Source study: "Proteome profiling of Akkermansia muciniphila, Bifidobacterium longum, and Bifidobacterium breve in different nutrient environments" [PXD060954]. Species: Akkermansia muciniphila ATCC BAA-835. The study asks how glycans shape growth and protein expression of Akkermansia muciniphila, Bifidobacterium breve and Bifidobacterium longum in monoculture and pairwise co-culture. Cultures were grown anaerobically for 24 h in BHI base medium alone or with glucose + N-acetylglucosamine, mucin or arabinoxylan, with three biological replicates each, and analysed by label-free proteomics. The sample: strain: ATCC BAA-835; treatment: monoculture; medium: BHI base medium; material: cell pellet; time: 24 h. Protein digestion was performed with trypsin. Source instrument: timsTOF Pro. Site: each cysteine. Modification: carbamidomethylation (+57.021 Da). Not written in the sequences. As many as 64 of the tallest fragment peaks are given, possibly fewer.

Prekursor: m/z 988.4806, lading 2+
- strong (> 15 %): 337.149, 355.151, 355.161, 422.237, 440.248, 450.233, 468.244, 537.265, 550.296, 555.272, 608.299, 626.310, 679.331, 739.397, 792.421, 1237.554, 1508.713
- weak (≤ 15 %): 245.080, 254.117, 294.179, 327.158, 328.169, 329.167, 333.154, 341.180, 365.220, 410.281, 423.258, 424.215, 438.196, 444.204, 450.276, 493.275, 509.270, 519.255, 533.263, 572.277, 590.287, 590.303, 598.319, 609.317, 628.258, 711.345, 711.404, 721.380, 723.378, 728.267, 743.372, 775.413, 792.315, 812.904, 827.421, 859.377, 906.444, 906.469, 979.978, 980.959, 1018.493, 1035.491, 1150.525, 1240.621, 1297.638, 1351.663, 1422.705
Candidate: VN(-nh3)GTISAISDENLEGQAFK [70%]
Fragment annotation:
mz,ion
294.179,y2
365.220,y3
493.275,y4
550.296,y5
679.331,y6
792.421,y7
906.469,y8
1035.491,y9
1150.525,y10
1237.554,y11
711.345,y13(2+)
1508.713,y14
254.117,b3
355.161,b4
468.244,b5
555.272,b6
626.310,b7
739.397,b8
1297.638,b13
533.263,y5-NH3
1018.493,y9-NH3
337.149,b4-H2O
450.233,b5-H2O
537.265,b6-H2O
608.299,b7-H2O
721.380,b8-H2O
440.248,a5
598.319,a7
711.404,a8
979.978,precursor-NH3(2+)